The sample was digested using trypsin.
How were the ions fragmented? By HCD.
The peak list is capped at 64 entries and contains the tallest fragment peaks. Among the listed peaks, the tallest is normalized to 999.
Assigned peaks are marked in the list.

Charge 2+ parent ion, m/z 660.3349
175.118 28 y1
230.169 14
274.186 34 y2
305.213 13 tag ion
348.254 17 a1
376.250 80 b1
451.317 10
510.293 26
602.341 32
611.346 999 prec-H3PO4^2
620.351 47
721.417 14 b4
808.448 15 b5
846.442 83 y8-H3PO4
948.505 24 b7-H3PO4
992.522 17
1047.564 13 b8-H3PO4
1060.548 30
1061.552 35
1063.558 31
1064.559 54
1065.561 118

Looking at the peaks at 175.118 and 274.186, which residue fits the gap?
Observed 99.068, residue mass 99.068, matched to valine (V).

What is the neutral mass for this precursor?
Evaluating 2 × (m/z − 1.00728) gives 1318.655 Da.

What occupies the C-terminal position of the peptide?
Arginine [R].

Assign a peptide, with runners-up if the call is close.
(+304.21)-APTFSAS(+79.97)VR (confidence 95%)

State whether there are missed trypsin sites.
Count: 0.

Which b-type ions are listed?
b1, b4 and b5.

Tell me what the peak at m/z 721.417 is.
m/z 721.417 corresponds to b4, i.e. the first 4 residues (APTF), charge 1+.

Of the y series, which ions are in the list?
y1 and y2.